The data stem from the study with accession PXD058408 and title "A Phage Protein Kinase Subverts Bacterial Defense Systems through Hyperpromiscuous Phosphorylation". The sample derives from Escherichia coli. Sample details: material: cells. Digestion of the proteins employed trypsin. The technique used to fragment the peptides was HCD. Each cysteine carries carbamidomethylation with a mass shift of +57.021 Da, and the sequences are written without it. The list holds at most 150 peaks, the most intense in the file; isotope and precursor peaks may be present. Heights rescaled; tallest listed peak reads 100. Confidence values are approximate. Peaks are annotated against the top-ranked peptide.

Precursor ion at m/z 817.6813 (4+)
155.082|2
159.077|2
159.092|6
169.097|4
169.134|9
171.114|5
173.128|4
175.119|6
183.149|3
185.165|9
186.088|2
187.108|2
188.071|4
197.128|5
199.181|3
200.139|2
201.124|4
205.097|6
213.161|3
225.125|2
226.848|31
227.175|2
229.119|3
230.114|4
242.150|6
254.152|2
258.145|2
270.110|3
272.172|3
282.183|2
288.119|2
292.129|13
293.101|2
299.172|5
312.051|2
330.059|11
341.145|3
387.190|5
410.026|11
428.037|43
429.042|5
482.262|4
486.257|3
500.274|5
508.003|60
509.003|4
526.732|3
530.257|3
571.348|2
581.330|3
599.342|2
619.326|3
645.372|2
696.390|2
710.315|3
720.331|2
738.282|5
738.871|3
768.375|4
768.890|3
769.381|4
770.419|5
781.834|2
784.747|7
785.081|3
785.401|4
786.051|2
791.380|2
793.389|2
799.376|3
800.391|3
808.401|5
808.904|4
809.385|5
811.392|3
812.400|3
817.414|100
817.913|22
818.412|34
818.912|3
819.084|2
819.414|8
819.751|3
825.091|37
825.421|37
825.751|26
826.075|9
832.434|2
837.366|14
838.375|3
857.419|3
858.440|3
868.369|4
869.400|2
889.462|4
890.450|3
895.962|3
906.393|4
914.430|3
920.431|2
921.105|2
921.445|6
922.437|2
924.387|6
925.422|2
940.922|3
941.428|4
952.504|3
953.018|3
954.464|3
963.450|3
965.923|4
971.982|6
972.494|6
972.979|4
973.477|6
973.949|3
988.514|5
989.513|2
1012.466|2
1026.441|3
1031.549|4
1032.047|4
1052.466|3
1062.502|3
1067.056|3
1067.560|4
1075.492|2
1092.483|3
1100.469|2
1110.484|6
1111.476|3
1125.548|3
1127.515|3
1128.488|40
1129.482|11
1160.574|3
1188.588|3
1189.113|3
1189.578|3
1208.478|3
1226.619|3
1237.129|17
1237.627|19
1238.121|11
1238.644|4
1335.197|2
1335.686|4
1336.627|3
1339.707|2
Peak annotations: 175.119 y1+, 645.372 y6+, 988.514 y9+, 1125.548 y10+, 1226.619 y11+, 1339.707 y12+, 738.871 y13++, 895.962 y16++, 952.504 y17++, 1031.549 y19++, 1067.056 y20++, 1188.588 y23++, 1237.129 y24++, 825.091 y24+++, 1335.197 y26++, 890.450 y26+++, 213.161 b2+, 500.274 b5+, 599.342 b6+, 696.390 b7+, 482.262 b5-H2O+, 581.330 b6-H2O+, 185.165 a2+, 571.348 a6+, 230.114 int. ASA, 254.152 int. VPG, 270.110 int. GTE-H2O, 288.119 int. GTE, 341.145 int. PGGE, 387.190 int. GTEV, 825.421 y24+++ isotope, 825.751 y24+++ 2nd isotope, 989.513 y9+ isotope, 1032.047 y19++ isotope, 1067.560 y20++ isotope, 1237.627 y24++ isotope, 1238.121 y24++ 2nd isotope
Rank 1: VIGTEVPVPGGEASAIQSVHITHVEDAANTLR - secure
Elemental formula: C141H231N41O48 | Precursor mass error: +2.0 ppm | Intensity explained: 25% | Backbone bonds with an ion: 17 of 31 | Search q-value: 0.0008 | From protein: D-tagatose-1,6-bisphosphate aldolase subunit GatZ (gatZ, Q8X7H4) | Species: Escherichia coli | Neutral mass: 3266.696 Da | Peptide ends: one end was not made by the enzyme | Stretches of unproven order: V1-I2, G3-E5, G10-E12, S14-A15, Q17-V19, V24-D26, A27-L31